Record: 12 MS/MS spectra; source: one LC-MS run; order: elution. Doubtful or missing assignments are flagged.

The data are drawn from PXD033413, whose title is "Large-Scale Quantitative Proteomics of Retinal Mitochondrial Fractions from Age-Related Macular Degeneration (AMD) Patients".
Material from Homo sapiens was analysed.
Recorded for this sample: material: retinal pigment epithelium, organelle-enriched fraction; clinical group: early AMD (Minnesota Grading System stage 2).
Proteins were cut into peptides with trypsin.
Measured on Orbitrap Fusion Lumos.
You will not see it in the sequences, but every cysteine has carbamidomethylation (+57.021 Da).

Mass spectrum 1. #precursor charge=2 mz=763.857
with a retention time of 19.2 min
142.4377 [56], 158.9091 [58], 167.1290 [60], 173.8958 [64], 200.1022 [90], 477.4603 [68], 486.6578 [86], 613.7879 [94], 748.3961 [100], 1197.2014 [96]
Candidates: {"AQTPHEDGGPQPHR": "60%", "none of these": "40%"}
Peak annotations: 200.1022 (b2); 613.7879 (y11++); 748.3961 (y7)

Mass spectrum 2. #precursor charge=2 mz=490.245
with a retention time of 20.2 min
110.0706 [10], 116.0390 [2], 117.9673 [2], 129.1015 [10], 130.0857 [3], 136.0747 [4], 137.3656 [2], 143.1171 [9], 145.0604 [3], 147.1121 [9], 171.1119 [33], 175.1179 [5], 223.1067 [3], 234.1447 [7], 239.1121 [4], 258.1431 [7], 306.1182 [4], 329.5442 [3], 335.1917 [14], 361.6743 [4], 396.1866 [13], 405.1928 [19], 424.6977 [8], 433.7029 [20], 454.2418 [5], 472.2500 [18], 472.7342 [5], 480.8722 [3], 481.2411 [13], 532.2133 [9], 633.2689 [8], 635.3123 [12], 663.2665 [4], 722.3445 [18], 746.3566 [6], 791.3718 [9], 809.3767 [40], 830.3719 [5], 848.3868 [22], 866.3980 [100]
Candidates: {"LGSSYHTSK": "99%"}
Peak annotations: 110.0706 (immonium H); 129.1015 (y1-H2O); 130.0857 (y1-NH3); 136.0747 (immonium Y); 143.1171 (a2); 145.0604 (internal GS); 147.1121 (y1); 171.1119 (b2); 234.1447 (y2); 239.1121 (internal HT); 258.1431 (b3); 335.1917 (y3); 361.6743 (y6++); 396.1866 (y7-H2O++); 405.1928 (y7++); 424.6977 (y8-H2O++); 433.7029 (y8++); 454.2418 (y4-H2O); 472.2500 (y4); 481.2411 (precursor-H2O++); 635.3123 (y5); 722.3445 (y6); 791.3718 (y7-H2O); 809.3767 (y7); 848.3868 (y8-H2O); 866.3980 (y8)

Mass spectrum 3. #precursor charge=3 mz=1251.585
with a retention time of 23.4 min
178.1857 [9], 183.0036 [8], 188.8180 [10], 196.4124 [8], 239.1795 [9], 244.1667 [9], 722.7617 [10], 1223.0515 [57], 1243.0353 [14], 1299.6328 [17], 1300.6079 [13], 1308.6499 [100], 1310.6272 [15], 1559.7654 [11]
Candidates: unassigned

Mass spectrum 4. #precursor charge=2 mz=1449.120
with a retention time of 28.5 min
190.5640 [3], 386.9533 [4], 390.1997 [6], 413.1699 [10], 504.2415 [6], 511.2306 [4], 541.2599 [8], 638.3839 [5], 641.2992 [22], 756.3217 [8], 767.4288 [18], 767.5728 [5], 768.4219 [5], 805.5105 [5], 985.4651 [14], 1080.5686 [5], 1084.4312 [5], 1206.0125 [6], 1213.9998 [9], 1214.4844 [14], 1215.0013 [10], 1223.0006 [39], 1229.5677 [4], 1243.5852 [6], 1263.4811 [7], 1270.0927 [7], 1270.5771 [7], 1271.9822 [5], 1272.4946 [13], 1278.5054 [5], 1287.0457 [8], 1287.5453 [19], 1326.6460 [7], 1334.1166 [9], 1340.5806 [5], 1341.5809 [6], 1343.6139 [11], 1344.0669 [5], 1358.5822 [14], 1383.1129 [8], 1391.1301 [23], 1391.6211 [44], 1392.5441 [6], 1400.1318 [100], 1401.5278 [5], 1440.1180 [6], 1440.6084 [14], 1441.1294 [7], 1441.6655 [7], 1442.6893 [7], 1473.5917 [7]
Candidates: no reliable match

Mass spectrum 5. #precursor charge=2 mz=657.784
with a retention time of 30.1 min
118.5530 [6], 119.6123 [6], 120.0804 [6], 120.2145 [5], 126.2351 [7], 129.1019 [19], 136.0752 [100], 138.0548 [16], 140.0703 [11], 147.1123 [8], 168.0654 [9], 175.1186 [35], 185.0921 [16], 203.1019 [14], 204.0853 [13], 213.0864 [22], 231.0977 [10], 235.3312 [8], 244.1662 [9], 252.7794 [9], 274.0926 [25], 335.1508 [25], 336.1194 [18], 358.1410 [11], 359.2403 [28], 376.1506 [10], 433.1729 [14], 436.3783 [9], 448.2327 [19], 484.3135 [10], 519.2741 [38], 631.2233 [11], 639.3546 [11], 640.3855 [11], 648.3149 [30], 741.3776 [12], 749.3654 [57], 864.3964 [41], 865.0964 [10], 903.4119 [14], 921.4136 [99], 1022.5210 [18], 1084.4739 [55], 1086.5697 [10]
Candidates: {"ETYGDTEAICR": "99%"}
Peak annotations: 136.0752 (immonium Y); 175.1186 (y1); 203.1019 (a2); 213.0864 (b2-H2O); 231.0977 (b2); 335.1508 (y2); 336.1194 (internal YGD); 376.1506 (b3-H2O); 433.1729 (b4-H2O); 448.2327 (y3); 519.2741 (y4); 648.3149 (y5); 749.3654 (y6); 864.3964 (y7); 903.4119 (y8-H2O); 921.4136 (y8); 1084.4739 (y9)

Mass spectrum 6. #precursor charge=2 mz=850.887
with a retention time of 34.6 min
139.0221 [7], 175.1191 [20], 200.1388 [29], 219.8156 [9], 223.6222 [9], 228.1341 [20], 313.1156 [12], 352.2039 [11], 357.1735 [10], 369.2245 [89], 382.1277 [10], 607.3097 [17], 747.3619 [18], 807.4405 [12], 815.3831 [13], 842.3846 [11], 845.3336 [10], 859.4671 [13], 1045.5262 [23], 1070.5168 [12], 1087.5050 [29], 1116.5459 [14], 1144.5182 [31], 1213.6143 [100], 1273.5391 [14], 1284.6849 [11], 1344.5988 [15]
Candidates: no peptide assigned

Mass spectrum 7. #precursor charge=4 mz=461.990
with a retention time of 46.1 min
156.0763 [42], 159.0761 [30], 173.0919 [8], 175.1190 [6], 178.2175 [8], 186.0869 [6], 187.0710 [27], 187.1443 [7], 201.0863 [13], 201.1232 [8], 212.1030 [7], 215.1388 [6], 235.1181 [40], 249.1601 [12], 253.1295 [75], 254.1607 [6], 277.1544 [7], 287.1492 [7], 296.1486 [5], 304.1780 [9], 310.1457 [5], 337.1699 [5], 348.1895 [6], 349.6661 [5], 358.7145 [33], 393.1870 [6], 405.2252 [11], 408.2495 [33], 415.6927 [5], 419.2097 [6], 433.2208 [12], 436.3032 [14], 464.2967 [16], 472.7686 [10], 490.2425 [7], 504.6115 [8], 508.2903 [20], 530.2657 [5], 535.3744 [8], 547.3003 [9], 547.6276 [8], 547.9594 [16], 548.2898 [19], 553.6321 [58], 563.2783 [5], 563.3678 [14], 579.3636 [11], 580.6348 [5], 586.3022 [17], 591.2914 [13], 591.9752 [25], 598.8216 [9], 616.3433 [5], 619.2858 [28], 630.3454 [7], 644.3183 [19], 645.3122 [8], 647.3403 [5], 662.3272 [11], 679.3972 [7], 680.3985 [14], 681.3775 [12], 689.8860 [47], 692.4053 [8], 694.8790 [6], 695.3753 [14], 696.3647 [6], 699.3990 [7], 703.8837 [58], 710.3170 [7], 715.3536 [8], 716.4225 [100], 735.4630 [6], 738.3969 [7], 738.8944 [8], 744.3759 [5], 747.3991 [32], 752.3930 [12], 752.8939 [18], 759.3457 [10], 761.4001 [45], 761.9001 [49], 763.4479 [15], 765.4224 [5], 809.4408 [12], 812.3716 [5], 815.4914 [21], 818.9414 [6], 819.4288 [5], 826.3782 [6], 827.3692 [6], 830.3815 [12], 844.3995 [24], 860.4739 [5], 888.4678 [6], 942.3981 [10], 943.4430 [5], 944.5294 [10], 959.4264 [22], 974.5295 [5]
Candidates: unassigned

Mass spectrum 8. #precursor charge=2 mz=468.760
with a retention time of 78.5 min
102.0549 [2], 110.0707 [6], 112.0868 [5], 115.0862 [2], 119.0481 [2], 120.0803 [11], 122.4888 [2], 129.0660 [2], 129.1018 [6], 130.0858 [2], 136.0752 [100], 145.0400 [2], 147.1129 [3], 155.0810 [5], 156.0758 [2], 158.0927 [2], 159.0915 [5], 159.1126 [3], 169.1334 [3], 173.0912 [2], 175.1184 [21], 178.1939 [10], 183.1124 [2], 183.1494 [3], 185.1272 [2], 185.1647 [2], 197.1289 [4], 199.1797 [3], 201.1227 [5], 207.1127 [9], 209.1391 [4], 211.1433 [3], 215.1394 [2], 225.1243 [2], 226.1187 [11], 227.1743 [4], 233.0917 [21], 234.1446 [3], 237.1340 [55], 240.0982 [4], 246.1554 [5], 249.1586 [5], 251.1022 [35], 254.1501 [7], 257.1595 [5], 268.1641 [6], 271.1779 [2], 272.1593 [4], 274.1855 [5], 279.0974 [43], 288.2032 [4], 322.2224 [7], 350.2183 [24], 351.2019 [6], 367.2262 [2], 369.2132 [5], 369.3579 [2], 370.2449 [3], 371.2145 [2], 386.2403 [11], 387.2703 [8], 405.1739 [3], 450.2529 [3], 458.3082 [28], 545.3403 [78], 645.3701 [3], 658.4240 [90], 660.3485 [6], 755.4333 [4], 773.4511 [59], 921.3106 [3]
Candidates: {"YDLSALVR": "99%"}
Peak annotations: 112.0868 (immonium R-NH3); 136.0752 (immonium Y); 158.0927 (y1-NH3); 175.1184 (y1); 183.1124 (internal LS-H2O); 185.1272 (internal AL); 201.1227 (internal LS); 251.1022 (a2); 254.1501 (internal LSA-H2O); 257.1595 (y2-NH3); 272.1593 (internal LSA); 274.1855 (y2); 279.0974 (b2); 370.2449 (y3-NH3); 387.2703 (y3); 458.3082 (y4); 545.3403 (y5); 658.4240 (y6); 755.4333 (y7-H2O); 773.4511 (y7)

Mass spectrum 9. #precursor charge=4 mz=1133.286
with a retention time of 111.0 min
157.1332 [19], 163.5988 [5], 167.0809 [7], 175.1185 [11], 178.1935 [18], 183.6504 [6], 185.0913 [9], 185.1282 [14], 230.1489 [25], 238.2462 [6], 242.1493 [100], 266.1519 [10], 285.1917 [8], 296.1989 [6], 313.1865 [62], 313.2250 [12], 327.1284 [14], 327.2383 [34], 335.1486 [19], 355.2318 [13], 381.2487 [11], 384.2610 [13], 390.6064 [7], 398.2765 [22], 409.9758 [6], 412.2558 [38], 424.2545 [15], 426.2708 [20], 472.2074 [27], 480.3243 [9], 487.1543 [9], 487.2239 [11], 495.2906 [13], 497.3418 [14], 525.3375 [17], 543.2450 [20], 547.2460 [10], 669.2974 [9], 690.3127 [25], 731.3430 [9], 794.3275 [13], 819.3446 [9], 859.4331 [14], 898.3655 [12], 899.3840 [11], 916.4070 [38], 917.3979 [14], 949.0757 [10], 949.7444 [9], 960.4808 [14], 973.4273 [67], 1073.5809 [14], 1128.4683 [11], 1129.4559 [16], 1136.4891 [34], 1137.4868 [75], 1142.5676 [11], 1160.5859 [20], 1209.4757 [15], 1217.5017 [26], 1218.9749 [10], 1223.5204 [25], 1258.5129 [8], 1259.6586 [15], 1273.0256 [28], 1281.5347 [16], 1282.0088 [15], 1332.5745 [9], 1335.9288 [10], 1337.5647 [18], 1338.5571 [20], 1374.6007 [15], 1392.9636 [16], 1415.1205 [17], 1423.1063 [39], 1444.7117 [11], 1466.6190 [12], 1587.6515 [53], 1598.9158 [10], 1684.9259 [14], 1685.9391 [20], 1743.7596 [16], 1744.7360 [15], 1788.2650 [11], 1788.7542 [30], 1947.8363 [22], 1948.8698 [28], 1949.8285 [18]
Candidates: unidentified

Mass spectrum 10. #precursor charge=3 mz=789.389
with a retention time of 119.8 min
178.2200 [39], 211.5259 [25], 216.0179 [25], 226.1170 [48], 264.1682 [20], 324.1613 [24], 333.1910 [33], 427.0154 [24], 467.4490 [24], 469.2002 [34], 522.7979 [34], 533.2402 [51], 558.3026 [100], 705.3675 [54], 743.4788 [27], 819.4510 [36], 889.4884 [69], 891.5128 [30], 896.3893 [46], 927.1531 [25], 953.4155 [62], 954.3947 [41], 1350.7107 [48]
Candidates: {"SPPPACASGAGPADQLALFPQWK": "90%"}
Peak annotations: 226.1170 (internal AGP); 333.1910 (y2); 558.3026 (y4); 705.3675 (y5); 889.4884 (y7); 896.3893 (b10); 953.4155 (b11)

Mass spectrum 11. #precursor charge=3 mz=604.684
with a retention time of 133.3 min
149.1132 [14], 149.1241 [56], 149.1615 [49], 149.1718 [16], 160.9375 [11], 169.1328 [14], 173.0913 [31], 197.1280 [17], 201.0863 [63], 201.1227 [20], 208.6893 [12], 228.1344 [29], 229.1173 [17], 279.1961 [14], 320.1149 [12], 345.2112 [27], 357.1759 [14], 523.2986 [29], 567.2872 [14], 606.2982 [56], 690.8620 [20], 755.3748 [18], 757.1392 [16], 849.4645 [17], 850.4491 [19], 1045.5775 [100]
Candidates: no reliable match

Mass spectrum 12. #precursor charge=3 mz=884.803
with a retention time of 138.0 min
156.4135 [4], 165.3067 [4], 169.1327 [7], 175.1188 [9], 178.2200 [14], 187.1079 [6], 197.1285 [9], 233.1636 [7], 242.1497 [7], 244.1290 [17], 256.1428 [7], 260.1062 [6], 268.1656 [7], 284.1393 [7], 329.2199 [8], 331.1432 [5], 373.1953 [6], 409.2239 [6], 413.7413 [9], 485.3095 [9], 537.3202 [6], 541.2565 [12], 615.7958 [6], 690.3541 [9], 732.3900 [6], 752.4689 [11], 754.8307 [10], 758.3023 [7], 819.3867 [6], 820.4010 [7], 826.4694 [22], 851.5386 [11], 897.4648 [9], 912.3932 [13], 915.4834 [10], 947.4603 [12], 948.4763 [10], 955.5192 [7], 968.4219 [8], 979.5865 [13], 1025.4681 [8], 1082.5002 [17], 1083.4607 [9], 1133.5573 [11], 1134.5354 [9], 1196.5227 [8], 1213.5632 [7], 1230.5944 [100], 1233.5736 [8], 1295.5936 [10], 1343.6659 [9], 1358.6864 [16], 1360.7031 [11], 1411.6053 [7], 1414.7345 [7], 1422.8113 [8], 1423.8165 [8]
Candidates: {"KSVGLPVAVQCVALPWQEELCLR": "99%"}
Peak annotations: 175.1188 (y1); 244.1290 (internal SVG); 268.1656 (internal GLP); 331.1432 (internal CVA); 485.3095 (b5); 615.7958 (y9++); 690.3541 (y5); 752.4689 (b8); 819.3867 (y6); 851.5386 (b9); 947.4603 (y7); 979.5865 (b10); 1133.5573 (y8); 1213.5632 (y9-NH3); 1230.5944 (y9); 1343.6659 (y10); 1414.7345 (y11); 1422.8113 (b14); 1423.8165 (b14 iso1)